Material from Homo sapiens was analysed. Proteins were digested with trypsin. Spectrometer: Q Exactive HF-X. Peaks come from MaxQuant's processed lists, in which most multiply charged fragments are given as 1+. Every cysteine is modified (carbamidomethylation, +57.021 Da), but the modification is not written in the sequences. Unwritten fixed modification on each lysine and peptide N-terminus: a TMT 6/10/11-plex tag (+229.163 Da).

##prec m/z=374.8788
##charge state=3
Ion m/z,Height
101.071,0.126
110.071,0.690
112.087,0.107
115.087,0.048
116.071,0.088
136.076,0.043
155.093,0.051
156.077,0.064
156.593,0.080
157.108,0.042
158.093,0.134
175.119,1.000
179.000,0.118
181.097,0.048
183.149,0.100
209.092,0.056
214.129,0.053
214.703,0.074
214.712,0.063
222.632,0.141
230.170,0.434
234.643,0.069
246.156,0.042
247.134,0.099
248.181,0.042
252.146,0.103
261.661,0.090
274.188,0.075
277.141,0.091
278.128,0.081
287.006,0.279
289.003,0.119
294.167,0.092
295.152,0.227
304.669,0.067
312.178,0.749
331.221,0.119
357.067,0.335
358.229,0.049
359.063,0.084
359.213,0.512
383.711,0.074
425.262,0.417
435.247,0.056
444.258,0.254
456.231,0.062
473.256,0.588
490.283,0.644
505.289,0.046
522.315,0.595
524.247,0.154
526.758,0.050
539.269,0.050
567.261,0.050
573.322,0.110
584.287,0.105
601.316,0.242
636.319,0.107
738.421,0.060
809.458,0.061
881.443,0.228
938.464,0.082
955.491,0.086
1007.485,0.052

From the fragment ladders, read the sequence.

Precursor m/z = 374.8788, charge = 3+, neutral mass = 1121.615 Da.

y series, read from the C-terminus, starting from water plus a proton (19.018):
y1 175.119: +156.101 = R
y2 312.178: +137.059 = H
y3 425.262: +113.084 = L/I
y4 522.315: +97.053 = P
Step from the last y ion to MH+: 600.31 = a gap, left open

b-ion series, N-terminus onward, starting at 1.007 (a proton):
b1 359.213: +358.206 = E with the terminal +229.16
b2 473.256: +114.043 = N
b3 601.316: +128.060 = Q

Spectrum assigned to ENQPIHR (calc. 1121.614 Da). These steps cannot tell L from I.

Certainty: almost certain, 98%
Explained peaks: y(1) (175.119), y(2) (312.178), y(2)++ (156.593), y(3) (425.262), y(4) (522.315), y(4)++ (261.661), b(1) (359.213), b(2) (473.256), b(3) (601.316), y(1)-H2O (157.108), y(1)-NH3 (158.093), y(2)-H2O (294.167), y(2)-NH3 (295.152), y(4)-NH3 (505.289), b(2)-NH3 (456.231), b(3)-NH3 (584.287), a(1) (331.221), a(3) (573.322), Imm-Q (101.071), Imm-H (110.071), Imm-R-NH3 (112.087), tag ion (230.170)